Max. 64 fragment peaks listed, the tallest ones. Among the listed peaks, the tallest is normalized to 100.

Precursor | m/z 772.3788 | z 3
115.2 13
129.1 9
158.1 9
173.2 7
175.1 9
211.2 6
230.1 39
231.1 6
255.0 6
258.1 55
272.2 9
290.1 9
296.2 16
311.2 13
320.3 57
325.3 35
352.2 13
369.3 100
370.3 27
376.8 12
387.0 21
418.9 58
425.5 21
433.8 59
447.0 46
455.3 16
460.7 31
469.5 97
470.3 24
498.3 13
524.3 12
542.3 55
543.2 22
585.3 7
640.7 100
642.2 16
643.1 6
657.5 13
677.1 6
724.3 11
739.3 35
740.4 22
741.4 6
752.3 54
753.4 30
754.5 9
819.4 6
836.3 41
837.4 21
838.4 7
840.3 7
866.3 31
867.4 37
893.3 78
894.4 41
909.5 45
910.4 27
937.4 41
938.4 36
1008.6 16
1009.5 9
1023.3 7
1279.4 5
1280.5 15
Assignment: RPGGSSPLNAVPC[Carbamidomethyl]EGPPGSEPPR
ID confidence: secure
Alternative assignments: none in contention
Molecular formula: C97H155N31O33S; Calculated monoisotopic mass: 2314.1124 Da; Bonds covered: 15 of 22; Order not fixed by the main ion series: R1-S6, P12-E14
Annotated peaks:
mz,ion
175.1,y1+
272.2,y2+
369.3,y3+
498.3,y4+
585.3,y5+
642.2,y6+
739.3,y7+
836.3,y8+
418.9,y8++
893.3,y9+
447.0,y9++
1279.4,y12+
640.7,y12++
542.3,b6+
320.3,b7++
752.3,b8+
376.8,b8++
866.3,b9+
433.8,b9++
937.4,b10+
469.5,b10++
909.5,b19++
158.1,y1-NH3+
255.0,y2-NH3+
819.4,y8-NH3+
129.1,a1+
724.3,a8+
311.2,b3+ or b7-H2O++
370.3,y3+ M+1
543.2,b6+ M+1
643.1,y6+ M+1
753.4,b8+ M+1
894.4,y9+ M+1

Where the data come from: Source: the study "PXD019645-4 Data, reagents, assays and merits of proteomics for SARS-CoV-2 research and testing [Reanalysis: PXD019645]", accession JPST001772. The sample was digested using trypsin. Acquisition was done on Orbitrap Fusion Lumos. The fragment scans are low resolution (about ±0.5 m/z).